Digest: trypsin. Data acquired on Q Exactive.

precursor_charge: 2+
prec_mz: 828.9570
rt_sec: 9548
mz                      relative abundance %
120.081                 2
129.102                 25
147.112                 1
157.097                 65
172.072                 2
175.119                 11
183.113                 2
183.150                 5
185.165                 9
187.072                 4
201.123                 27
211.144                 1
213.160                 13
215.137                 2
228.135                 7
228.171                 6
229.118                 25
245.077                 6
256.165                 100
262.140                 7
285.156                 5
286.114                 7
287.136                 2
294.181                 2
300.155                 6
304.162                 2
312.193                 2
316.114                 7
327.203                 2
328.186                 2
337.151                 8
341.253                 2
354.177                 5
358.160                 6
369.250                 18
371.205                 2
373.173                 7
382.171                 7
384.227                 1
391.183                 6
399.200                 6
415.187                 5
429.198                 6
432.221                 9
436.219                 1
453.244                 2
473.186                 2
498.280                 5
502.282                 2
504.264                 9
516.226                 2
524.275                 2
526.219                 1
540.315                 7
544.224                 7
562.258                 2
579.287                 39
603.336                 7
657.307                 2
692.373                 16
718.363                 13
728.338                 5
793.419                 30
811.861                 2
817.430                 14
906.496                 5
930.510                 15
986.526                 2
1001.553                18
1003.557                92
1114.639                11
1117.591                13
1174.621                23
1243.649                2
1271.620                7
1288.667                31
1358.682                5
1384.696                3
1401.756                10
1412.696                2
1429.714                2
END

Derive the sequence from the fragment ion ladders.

The neutral mass of the precursor (m/z 828.9570, 2+) is 1655.899 Da.

y ladder from the C-terminus, baseline water + proton = 19.018:
y1 175.119: +156.101 = R
y2 304.162: +129.043 = E
y3 432.221: +128.059 = Q
y4 579.287: +147.066 = F
y5 692.373: +113.086 = L/I
y6 793.419: +101.046 = T
y7 906.496: +113.077 = L/I
y8 1003.557: +97.061 = P
y9 1117.591: +114.034 = N
y10 1174.621: +57.030 = G
y11 1288.667: +114.046 = N
y12 1401.756: +113.089 = L/I
Difference between MH+ and the last y ion: 255.15 = a mass that would fit R + V

b series from the N-terminal end, starting value H+ (1.007):
b? 157.097: +156.090 = a mass that would fit R, or G + V
b? 256.165: +99.068 = V
b? 369.250: +113.085 = L/I
b? 540.315: +171.065 = a mass that would fit G + N

Combined: <156.090>VLNGNPLTLFQER. These steps give only the mass of each gap. Each L may be isoleucine.

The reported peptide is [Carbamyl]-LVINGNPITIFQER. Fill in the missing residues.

[Carbamyl]-L weighs 156.090, for the gap of 156.090.
Its calculated mass is 1655.900 Da, and the precursor gives 1655.899.

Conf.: high, 90%
Peak assignments: 120.081 imm. F, 129.102 a1, 157.097 b1, 172.072 internal NG, 175.119 y1, 183.150 internal PI-CO, 185.165 internal VI-CO, 211.144 internal PI, 213.160 internal VI, 215.137 internal IT, 228.135 internal IN, 228.171 a2, 256.165 b2, 285.156 internal ING, 286.114 internal NGN, 287.136 y2-NH3, 294.181 internal PIT-H2O, 304.162 y2, 312.193 internal PIT, 327.203 internal VIN, 341.253 a3, 369.250 b3, 384.227 internal VING, 399.200 internal INGN, 432.221 y3, 502.282 y8 2+, 540.315 b5, 562.258 y4-NH3, 579.287 y4, 692.373 y5, 793.419 y6, 906.496 y7, 986.526 y8-NH3, 1003.557 y8, 1117.591 y9, 1174.621 y10, 1288.667 y11, 1401.756 y12